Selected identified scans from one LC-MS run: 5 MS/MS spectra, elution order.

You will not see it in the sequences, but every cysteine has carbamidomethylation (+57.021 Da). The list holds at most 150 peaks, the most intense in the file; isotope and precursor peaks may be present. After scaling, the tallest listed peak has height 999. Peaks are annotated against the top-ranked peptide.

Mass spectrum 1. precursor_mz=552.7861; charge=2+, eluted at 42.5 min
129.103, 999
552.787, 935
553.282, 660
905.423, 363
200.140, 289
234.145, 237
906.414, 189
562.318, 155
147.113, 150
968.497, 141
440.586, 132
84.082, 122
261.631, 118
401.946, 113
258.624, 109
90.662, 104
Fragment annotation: 147.113: y1+ +K; 234.145: y2+ +S; 562.318: y5+ +QSL; 905.423: y8+ +NND; 200.140: b2+ +AK; 129.103: y1-H2O+; 552.787: precursor++; 84.082: imm(K-NH3)
Ranking:
#1 AKNNDQSLSK (prob. 90%)
From protein: RNA polymerase-associated protein RTF1 (RTF1, P53064)

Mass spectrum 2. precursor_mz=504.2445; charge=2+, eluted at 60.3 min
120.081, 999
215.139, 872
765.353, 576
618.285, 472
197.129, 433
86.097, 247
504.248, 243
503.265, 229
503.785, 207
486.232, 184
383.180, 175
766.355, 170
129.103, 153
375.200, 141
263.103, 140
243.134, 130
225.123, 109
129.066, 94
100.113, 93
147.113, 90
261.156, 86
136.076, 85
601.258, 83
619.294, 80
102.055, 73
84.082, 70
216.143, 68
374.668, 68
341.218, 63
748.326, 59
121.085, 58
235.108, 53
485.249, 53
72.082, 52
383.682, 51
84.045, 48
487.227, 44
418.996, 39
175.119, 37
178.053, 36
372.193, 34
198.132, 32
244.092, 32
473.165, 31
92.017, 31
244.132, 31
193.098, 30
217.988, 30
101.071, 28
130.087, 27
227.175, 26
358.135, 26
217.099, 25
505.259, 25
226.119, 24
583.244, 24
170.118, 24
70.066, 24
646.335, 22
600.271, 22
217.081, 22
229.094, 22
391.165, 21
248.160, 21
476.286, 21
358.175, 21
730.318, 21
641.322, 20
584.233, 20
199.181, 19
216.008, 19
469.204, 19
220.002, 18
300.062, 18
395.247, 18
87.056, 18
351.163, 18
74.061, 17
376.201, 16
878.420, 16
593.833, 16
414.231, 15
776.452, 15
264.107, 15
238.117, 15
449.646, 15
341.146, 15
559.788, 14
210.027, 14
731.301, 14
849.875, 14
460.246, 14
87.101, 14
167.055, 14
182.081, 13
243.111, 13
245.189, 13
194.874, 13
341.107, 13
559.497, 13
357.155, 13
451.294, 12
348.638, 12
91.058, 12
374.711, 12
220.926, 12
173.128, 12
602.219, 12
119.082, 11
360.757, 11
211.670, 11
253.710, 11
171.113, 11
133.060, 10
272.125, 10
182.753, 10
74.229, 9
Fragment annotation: 147.113: y1+ +K; 261.156: y2+ +N; 375.200: y3+ +N; 618.285: y5+ +DQ; 765.353: y6+ +F; 383.180: y6++; 243.134: b2+ +EI; 129.103: y1-H2O+; 130.087: y1-NH3+; 244.132: y2-NH3+; 358.175: y3-NH3+; 485.249: y4-H2O+; 486.232: y4-NH3+; 600.271: y5-H2O+; 601.258: y5-NH3+; 748.326: y6-NH3+; 374.668: y6-NH3++; 225.123: b2-H2O+; 372.193: b3-H2O+; 102.055: a1+; 215.139: a2+; 229.094: int. NN; 235.108: int. FD-CO; 243.111: int. QN; 244.092: int. DQ; 263.103: int. FD; 357.155: int. QNN; 358.135: int. DQN; 504.248: int. IFDQ; 84.045: imm(E-H2O); 84.082: imm(K-NH3); 86.097: imm(L/I); 87.056: imm(N); 101.071: imm(Q); 120.081: imm(F); 87.101: imm(L/I) isotope; 121.085: imm(F) isotope; 216.143: a2+ isotope; 264.107: int. FD isotope; 376.201: y3+ isotope; 383.682: y6++ isotope; 619.294: y5+ isotope; 766.355: y6+ isotope
Ranking:
#1 EIFDQNNK (prob. 99%)
From protein: Anaphase-promoting complex subunit CDC16 (CDC16, P09798)

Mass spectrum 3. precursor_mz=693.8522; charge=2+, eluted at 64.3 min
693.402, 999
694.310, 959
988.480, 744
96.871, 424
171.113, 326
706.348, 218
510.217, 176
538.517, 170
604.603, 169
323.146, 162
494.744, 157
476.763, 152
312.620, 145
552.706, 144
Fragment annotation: 706.348: y6+; 988.480: y9+ +PAN; 494.744: y9++; 171.113: b2+ +VA
Ranking:
#1 VAVEPANPVEM[Oxidation]SK (prob. 90%)
From protein: Ribosome assembly protein 1 (RIA1, P53893)

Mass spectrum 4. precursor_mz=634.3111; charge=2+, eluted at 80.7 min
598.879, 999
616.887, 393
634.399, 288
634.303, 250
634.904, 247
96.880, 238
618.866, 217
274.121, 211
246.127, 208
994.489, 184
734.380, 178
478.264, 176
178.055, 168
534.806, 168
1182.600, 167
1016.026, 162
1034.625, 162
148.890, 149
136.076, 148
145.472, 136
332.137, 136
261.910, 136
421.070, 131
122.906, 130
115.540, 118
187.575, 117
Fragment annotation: 478.264: y4+; 734.380: y7+ +ANA; 994.489: y9+ +LM[Oxidation]; 274.121: b2+ +IC; 246.127: a2+
Ranking:
#1 ICLM[Oxidation]ANAPFSK (prob. 90%)
From protein: 2-(3-amino-3-carboxypropyl)histidine synthase subunit 2 (DPH2, P32461)

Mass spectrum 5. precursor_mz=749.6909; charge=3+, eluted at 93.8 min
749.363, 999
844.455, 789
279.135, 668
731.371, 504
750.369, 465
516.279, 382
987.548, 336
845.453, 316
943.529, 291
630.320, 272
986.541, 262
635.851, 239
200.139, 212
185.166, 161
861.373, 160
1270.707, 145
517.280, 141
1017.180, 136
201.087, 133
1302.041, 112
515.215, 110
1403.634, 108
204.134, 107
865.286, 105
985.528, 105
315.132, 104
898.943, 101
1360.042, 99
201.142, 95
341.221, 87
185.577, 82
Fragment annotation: 204.134: y2+ +GK; 516.279: y5+ +PNT; 630.320: y6+ +N; 731.371: y7+ +T; 844.455: y8+ +L; 943.529: y9+ +V; 515.215: b5+; 861.373: b8+ +FQA; 1403.634: b13+; 201.087: int. AE; 315.132: int. ADQ; 341.221: int. QVL; 517.280: y5+ isotope; 845.453: y8+ isotope
Ranking:
#1 GVQDDFQAEADQVLTNPNTGK (prob. 90%)
From protein: Low-affinity glucose transporter HXT3 (HXT3, P32466)

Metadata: Material from Saccharomyces cerevisiae was analysed. The sample: treatment: anti-FLAG pull-down (bait Xrn1-FLAG); extract: SDS-PAGE in-gel tryptic digest. Proteolytic enzyme: trypsin. Acquisition details: instrument Q Exactive, fragmentation HCD.